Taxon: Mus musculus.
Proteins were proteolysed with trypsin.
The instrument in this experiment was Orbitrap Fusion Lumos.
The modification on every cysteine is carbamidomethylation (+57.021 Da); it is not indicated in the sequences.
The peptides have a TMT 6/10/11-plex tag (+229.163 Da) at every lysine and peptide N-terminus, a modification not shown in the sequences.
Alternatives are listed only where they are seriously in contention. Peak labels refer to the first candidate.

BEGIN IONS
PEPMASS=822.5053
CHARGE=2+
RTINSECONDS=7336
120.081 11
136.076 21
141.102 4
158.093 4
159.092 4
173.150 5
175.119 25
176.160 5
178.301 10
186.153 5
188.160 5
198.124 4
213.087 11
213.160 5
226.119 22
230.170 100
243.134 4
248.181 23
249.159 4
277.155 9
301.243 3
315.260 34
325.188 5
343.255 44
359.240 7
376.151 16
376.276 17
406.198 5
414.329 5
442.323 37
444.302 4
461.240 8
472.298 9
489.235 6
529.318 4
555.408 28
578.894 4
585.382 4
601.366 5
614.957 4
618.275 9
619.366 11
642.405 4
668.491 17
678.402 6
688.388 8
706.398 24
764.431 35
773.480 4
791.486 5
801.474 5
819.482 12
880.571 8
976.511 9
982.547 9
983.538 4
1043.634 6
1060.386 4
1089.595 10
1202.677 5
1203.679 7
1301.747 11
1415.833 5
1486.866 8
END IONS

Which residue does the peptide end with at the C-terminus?
Arginine (R).

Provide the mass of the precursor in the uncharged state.
Subtract 1.00728 from the m/z and multiply the result by 2: 1642.996 Da.

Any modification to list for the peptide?
No, none.

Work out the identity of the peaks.
175.119 = y1 | 359.240 = y3 | 601.366 = y5 | 764.431 = y6 | 976.511 = y8 | 1089.595 = y9 | 1202.677 = y10 | 1301.747 = y11 | 343.255 = b1 | 442.323 = b2 | 555.408 = b3 | 668.491 = b4 | 880.571 = b6 | 1043.634 = b7 | 158.093 = y1-NH3 | 315.260 = a1 | 414.329 = a2 | 213.087 = internal-PD | 213.160 = internal-VI | 243.134 = internal-LE | 249.159 = internal-YL-CO | 277.155 = internal-YL | 376.151 = internal-PDY | 406.198 = internal-YLE | 489.235 = internal-LPDY | 618.275 = internal-PDYLE | 136.076 = Imm-Y | 230.170 = cleaved tag | 1203.679 = y10 13C

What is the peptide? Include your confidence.
IVILPDYLEIAR
Estimated probability: 99%
Alternative assignments: none

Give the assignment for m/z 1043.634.
The signal at m/z 1043.634 corresponds to b7, namely the first 7 residues (IVILPDY), charge 1+.

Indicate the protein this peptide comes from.
Ubiquitin carboxyl-terminal hydrolase 5 (Usp5, P56399), residues 122 to 133.

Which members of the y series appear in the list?
y1, y3, y5, y6, y8, y9, y10 and y11.

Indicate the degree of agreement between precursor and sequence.
We calculate m/z 822.5003, so the error is +6.1 ppm.